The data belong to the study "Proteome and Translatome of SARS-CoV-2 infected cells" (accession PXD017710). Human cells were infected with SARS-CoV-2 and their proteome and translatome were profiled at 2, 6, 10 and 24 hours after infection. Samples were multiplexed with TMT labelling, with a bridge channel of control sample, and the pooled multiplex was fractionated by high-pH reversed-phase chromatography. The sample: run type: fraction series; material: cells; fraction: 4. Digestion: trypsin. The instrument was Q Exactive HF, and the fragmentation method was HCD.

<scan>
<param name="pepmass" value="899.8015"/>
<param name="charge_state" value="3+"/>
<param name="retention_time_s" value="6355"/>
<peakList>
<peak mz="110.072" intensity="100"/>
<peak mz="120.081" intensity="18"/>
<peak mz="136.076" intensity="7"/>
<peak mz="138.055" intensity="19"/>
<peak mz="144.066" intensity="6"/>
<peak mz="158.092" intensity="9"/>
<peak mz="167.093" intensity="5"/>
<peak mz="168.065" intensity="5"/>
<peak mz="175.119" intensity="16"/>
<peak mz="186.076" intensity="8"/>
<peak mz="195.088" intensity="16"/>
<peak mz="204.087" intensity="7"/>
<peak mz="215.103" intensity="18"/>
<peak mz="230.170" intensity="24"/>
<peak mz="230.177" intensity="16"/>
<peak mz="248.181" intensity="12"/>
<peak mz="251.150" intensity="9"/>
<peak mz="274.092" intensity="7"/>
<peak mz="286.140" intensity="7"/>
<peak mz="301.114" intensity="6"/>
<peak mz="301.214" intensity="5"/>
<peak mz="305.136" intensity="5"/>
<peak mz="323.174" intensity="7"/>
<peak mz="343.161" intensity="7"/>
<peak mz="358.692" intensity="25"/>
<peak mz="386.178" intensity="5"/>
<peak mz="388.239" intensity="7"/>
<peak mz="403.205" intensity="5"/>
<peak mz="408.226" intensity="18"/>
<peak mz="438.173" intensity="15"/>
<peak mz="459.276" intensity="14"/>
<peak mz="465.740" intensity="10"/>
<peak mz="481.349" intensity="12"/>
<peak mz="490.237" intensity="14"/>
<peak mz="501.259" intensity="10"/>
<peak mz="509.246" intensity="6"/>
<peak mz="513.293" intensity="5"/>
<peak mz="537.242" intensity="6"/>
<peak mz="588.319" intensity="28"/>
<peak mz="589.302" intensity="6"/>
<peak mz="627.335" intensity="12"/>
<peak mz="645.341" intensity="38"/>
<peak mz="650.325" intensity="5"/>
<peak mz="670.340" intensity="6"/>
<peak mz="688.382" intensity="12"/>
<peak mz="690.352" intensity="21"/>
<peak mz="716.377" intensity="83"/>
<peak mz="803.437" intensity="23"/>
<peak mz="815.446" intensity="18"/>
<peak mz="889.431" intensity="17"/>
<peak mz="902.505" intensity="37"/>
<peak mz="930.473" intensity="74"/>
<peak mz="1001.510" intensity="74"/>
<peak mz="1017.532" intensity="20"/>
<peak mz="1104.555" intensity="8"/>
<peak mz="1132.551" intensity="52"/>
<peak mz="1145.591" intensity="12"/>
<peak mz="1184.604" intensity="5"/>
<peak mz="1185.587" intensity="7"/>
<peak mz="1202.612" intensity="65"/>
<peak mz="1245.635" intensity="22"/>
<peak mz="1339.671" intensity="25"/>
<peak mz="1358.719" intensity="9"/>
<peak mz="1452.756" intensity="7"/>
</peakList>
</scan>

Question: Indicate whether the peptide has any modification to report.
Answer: Yes. The peptide carries the following: a TMT 6/10/11-plex tag on the N-terminus.

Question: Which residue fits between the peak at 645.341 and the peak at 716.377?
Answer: The gap amounts to 71.036; the matching residue is alanine (A) at residue mass 71.037.

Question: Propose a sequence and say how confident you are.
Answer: (tmt)-GTAEGAVDAMLLHGQDVITVSNGGR (0.99)

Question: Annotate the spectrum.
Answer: immonium H = 110.072, b6 = 716.377, b8 = 930.473, b9 = 1001.510, y12 = 1202.612, b10 = 1132.551, b5 = 645.341, y9 = 902.505, b4 = 588.319, y13 = 1339.671, intact tag = 230.170, y8 = 803.437, b11 = 1245.635, y7 = 690.352, y10 = 1017.532, b7 = 815.446, int(VD) = 215.103, y1 = 175.119, int(HG) = 195.088, int(HGQD) = 438.173, y5 = 490.237, b3 = 459.276, b5-H2O = 627.335, a6 = 688.382, y11 = 1145.591, int(LH) = 251.150, y1-NH3 = 158.092, b12 = 1358.719, a10 = 1104.555, int(AVD) = 286.140, y14 = 1452.756, int(QDV) = 343.161, b2 = 388.239, y12-NH3 = 1185.587, y6 = 589.302, y13^2 = 670.340, int(GQD) = 301.114, y4-NH3 = 386.178, y12-H2O = 1184.604, int(HG-CO) = 167.093, y4 = 403.205

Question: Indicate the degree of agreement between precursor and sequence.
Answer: Error +2.7 ppm vs. calculated m/z 899.7991.

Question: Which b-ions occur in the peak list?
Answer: b2, b3, b4, b5, b6, b7, b8, b9, b10, b11 and b12.